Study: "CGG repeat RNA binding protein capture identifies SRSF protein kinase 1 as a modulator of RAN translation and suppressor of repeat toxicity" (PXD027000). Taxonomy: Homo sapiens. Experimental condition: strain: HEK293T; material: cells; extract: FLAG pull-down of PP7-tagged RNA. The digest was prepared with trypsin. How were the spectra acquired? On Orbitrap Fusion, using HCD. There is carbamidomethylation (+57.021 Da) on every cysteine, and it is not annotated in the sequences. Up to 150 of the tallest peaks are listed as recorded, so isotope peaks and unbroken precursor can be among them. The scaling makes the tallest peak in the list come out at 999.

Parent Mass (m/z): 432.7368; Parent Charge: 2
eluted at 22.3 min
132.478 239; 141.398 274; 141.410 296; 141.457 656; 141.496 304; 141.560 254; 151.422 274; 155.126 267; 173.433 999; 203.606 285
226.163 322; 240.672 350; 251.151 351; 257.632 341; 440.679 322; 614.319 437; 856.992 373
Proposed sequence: HLTASEAK(+8.01) (confidence 65%); something else (confidence 35%)
Observed mass: 863.459 Da
Fragment ions:
mz,ion
155.126,y1
226.163,y2
251.151,b2
614.319,y6